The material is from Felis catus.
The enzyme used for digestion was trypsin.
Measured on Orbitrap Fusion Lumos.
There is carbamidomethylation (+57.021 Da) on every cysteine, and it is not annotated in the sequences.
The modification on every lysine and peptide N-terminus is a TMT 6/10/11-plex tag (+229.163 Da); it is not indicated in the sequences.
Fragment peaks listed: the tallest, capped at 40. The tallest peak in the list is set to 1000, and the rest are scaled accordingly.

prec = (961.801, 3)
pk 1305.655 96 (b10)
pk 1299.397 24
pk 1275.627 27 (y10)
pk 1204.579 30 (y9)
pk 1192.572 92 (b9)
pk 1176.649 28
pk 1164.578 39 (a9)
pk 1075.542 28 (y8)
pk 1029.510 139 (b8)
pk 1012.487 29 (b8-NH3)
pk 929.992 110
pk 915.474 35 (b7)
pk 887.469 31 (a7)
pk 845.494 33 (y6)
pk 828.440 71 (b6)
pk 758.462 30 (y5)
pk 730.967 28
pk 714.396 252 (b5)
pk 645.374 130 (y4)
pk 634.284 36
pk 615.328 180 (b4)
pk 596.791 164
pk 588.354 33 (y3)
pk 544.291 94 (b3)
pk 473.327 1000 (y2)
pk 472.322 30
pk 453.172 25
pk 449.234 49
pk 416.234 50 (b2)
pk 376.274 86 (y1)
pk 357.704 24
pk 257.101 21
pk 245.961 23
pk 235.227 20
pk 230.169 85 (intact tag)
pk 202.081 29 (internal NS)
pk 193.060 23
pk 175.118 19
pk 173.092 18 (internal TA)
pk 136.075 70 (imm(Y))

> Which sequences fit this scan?
DAQAVNSNYLSDTAEDDSLGDPK
ID confidence: 0.99

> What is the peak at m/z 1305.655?
Peak at m/z 1305.655, assigned b10: the first 10 residues (DAQAVNSNYL), charge 1+.

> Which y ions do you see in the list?
y1, y2, y3, y4, y5, y6, y8, y9 and y10.

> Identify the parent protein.
LDL receptor related protein associated protein 1 (LRPAP1, A0ABI7ZB08), residues 229 to 251.

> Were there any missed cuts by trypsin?
No.